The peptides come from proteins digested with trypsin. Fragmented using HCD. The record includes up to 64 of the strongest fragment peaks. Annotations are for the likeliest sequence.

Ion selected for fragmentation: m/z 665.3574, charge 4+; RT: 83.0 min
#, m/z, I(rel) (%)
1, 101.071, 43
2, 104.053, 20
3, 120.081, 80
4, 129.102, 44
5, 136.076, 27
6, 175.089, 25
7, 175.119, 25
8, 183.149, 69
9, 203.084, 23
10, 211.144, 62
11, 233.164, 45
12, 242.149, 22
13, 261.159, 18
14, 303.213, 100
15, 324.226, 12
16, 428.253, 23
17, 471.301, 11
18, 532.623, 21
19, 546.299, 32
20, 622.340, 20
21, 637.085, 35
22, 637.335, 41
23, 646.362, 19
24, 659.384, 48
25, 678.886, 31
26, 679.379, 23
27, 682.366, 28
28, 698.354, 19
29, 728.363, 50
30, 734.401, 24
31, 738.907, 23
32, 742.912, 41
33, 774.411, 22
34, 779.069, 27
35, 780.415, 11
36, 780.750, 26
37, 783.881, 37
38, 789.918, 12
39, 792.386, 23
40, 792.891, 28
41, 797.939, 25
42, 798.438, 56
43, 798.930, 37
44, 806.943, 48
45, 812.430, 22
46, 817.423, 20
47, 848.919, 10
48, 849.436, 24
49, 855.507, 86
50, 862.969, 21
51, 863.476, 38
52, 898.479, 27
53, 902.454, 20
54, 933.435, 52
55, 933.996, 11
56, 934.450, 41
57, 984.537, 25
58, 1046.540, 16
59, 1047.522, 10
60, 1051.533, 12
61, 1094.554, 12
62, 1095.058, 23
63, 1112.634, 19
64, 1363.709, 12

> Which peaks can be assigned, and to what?
175.119: y1 +R
303.213: y2 +K
546.299: y4 +QD
659.384: y5 +L
855.507: y7 +PV
428.253: y7++
984.537: y8 +E
1112.634: y9 +K
622.340: y10++ +M
678.886: y11++ +L
742.912: y12++ +Q
806.943: y13++ +Q
863.476: y14++ +I
1094.554: y18++
779.069: y19+++ +F
637.085: y21++++ +PL
211.144: b2 +LP
324.226: b3 +L
471.301: b4 +F
933.435: b8
1046.540: b9 +I
902.454: b15++
734.401: y12-NH3++
797.939: y13-H2O++
798.438: y13-NH3++
183.149: a2
233.164: int. LF-CO
242.149: int. QI
261.159: int. LF
101.071: imm Q
104.053: imm M
120.081: imm F
637.335: y21++++ M+1
1095.058: y18++ M+1

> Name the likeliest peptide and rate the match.
LPLFSSC(+57.02)QIQQLMKEPVLQDKR (secure)